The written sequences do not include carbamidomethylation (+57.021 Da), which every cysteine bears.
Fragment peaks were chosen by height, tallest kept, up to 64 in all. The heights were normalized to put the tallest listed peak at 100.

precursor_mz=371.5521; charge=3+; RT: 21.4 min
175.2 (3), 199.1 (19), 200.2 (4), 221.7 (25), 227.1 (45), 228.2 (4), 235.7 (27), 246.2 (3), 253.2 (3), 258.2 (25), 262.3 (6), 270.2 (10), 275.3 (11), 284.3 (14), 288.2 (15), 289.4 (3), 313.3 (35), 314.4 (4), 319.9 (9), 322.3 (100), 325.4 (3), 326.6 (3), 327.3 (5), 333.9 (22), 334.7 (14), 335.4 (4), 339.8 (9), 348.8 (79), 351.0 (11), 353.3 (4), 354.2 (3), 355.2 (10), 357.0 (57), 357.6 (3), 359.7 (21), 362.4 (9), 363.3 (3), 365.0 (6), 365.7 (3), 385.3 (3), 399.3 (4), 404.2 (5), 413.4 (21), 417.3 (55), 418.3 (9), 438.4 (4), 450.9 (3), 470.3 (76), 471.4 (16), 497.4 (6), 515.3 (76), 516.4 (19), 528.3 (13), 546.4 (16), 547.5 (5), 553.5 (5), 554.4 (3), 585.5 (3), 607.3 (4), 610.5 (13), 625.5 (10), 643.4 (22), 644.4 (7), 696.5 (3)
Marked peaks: y1 +R (175.2), y2 +L (288.2), y3 +E (417.3), y4 +E (546.4), y5 +P (643.4), y5^2 (322.3), b4 (470.3), b4^2 (235.7), b5^2 +P (284.3), b6 +E (696.5), b6^2 (348.8), y4-H2O (528.3), b2-NH3 (253.2), b5-H2O^2 (275.3), b6-H2O^2 (339.8), b2 or y2-H2O (270.2), b7^2 or y7-H2O^2 (413.4), y3 iso1 (418.3), b4 iso1 (471.4), y4 iso1 (547.5), y5 iso1 (644.4)
Call: IRVTPEELR
Certainty: very high
Mods: none; Formula: C48H85N15O15; Error: -0.4 ppm; Explained intensity: 50%; Bond coverage: 5 of 8; Protein's organism: Bacillus subtilis; Cleavage: one end was not made by the enzyme

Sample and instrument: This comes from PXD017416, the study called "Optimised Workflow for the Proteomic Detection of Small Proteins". This one is from Bacillus subtilis subsp. subtilis str. 168. For digestion, trypsin was used. MS/MS fragmentation: CID. Fragment masses are of low resolution, good to about 0.5 m/z.